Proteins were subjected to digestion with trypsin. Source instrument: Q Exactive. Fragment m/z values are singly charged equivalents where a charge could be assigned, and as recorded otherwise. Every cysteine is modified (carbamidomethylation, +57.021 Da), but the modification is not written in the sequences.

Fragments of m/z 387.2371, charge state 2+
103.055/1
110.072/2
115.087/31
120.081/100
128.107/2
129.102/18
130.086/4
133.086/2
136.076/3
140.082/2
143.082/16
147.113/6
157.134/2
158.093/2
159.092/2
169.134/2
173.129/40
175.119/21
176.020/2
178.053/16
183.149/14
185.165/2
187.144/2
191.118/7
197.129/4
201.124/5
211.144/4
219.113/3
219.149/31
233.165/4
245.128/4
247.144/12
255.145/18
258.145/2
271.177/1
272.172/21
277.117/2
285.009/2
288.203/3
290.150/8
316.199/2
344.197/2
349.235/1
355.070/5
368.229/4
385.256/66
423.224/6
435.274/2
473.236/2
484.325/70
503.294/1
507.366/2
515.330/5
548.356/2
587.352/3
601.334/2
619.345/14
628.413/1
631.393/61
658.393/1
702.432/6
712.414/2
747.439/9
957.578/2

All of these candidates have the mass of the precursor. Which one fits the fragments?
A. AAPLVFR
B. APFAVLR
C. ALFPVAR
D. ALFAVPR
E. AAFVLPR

E - AAFVLPR.

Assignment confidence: secure
Identified fragments:
175.119,y1
272.172,y2
385.256,y3
484.325,y4
631.393,y5
316.199,y5(2+)
702.432,y6
143.082,b2
290.150,b3
158.093,y1-NH3
255.145,y2-NH3
368.229,y3-NH3
115.087,a2
183.149,internal LP-CO
191.118,internal AF-CO
211.144,internal LP
219.113,internal AF
219.149,internal FV-CO
247.144,internal FV
120.081,Imm-F